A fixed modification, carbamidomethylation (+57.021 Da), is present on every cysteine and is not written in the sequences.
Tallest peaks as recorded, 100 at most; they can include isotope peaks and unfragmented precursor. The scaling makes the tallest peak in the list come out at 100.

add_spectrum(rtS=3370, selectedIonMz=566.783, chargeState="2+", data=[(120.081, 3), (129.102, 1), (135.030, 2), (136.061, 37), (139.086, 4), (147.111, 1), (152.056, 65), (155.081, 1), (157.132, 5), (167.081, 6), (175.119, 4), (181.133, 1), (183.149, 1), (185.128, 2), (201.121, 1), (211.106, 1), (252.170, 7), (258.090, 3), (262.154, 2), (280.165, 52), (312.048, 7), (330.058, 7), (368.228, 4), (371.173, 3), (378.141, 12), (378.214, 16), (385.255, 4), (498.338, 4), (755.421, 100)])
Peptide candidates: {"S[Phospho]PIPCLPLR": "confident, 99%"}
Molecular formula: C47H82N13O15PS | Bond coverage: 4 of 8 | Organism: Homo sapiens
Interpreted peaks:
- b2-H3PO4, 167.081
- y1, 175.119
- internal PC, 258.090
- b3-H3PO4, 280.165
- y3-NH3, 368.228
- internal IPC, 371.173
- b3, 378.141
- y6(2+), 378.214
- y3, 385.255
- y4, 498.338
- y6, 755.421

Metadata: The specimen is from Homo sapiens. Sample conditions: material: cancer cell line. Digestion of the proteins employed trypsin. These spectra were measured on Q Exactive Plus.